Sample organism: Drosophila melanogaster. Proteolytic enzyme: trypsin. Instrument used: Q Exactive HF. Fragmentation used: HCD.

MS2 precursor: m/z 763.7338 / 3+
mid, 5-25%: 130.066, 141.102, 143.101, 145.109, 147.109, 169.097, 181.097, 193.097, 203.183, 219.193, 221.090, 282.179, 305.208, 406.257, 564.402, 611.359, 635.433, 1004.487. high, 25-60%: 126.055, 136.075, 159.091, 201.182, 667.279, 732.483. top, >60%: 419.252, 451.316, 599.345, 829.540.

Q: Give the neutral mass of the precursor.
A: M = (m/z − 1.00728) × 3 = 2288.180 Da.

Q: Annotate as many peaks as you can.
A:
141.10: PA-28 internal
159.09: immonium W
169.10: PA internal
282.18: PAL internal
305.21: whole tag
419.25: b1
451.32: y1
564.40: y2
599.35: b3-98
635.43: y3
667.28: PPGWND internal
732.48: y4
829.54: y5

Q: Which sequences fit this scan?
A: [iTRAQ8plex]-NPT[Phospho]PPPGWNDPPALK[iTRAQ8plex] (secure, 99%)

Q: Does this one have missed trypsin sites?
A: No.